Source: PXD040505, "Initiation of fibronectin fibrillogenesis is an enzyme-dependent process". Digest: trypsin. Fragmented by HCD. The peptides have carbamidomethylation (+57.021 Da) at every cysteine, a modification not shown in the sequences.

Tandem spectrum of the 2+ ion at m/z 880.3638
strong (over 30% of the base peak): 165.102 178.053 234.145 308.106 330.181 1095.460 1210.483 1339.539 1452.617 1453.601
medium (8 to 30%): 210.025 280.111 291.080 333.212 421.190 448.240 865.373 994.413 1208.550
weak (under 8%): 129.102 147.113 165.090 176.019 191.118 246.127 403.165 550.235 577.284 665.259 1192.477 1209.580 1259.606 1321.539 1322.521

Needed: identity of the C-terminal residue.
K, that is, lysine.

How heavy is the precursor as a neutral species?
Subtract 1.00728 from the m/z and multiply the result by 2: 1758.713 Da.

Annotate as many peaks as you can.
147.113 = y1 +K | 234.145 = y2 +S | 333.212 = y3 +V | 448.240 = y4 +D | 577.284 = y5 +E | 865.373 = y7 +CQ | 994.413 = y8 +E | 1095.460 = y9 +T | 1210.483 = y10 +D | 1339.539 = y11 +E | 1452.617 = y12 +L | 308.106 = b2 +FC | 421.190 = b3 +L | 550.235 = b4 +E | 665.259 = b5 +D | 129.102 = y1-H2O | 1192.477 = y10-H2O | 280.111 = a2 | 403.165 = int(CLE)

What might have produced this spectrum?
- FCLEDTECQEDVSK, 99%

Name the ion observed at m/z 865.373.
You are looking at y7 at m/z 865.373, which corresponds to the last 7 residues (CQEDVSK), charge 1+.

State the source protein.
Lysyl oxidase homolog 3 (LOXL3, P58215), residues 637 to 650.